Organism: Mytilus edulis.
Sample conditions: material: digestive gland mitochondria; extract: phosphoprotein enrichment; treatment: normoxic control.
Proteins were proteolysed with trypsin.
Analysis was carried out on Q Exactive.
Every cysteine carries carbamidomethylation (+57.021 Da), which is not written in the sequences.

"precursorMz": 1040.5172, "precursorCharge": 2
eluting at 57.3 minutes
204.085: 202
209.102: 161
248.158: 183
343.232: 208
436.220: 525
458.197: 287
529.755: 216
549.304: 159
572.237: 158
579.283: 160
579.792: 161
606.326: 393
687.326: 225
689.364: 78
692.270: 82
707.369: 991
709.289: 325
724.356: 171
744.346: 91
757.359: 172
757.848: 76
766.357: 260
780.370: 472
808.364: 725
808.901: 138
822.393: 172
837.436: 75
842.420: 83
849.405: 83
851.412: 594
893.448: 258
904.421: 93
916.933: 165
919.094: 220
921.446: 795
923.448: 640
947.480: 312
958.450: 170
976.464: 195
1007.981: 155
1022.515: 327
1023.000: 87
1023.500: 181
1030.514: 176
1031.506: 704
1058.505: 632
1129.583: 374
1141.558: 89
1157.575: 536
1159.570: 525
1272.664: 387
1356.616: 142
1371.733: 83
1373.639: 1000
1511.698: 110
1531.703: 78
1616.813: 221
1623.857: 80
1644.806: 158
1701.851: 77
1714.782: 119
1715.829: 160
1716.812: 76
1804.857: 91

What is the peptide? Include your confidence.
1. ADRDNHVLHVTDTGIGMTK | confident

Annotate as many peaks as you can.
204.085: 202 ?
209.102: 161 ?
248.158: 183 y(2)+
343.232: 208 ?
436.220: 525 y(4)+
458.197: 287 b(4)+
529.755: 216 b(9)++
549.304: 159 y(5)+
572.237: 158 b(5)+
579.283: 160 b(10)++
579.792: 161 ?
606.326: 393 y(6)+
687.326: 225 b(12)++
689.364: 78 y(7)-H2O+
692.270: 82 b(6)-NH3+
707.369: 991 y(7)+
709.289: 325 b(6)+
724.356: 171 ?
744.346: 91 ?
757.359: 172 b(14)-H2O++
757.848: 76 b(14)-NH3++
766.357: 260 b(14)++
780.370: 472 a(7)+
808.364: 725 b(7)+
808.901: 138 ?
822.393: 172 y(8)+
837.436: 75 ?
842.420: 83 b(16)-H2O++
849.405: 83 ?
851.412: 594 b(16)++
893.448: 258 a(8)+
904.421: 93 b(8)-NH3+
916.933: 165 b(17)++
919.094: 220 ?
921.446: 795 b(8)+
923.448: 640 y(9)+
947.480: 312 y(17)++
958.450: 170 b(18)-H2O++
976.464: 195 ?
1007.981: 155 ?
1022.515: 327 y(10)+
1023.000: 87 ?
1023.500: 181 ?
1030.514: 176 a(9)+
1031.506: 704 parent-H2O++
1058.505: 632 b(9)+
1129.583: 374 a(10)+
1141.558: 89 y(11)-H2O+
1157.575: 536 b(10)+
1159.570: 525 y(11)+
1272.664: 387 y(12)+
1356.616: 142 b(12)-NH3+
1371.733: 83 y(13)+
1373.639: 1000 b(12)+
1511.698: 110 ?
1531.703: 78 b(14)+
1616.813: 221 a(15)+
1623.857: 80 ?
1644.806: 158 b(15)+
1701.851: 77 ?
1714.782: 119 ?
1715.829: 160 ?
1716.812: 76 ?
1804.857: 91 ?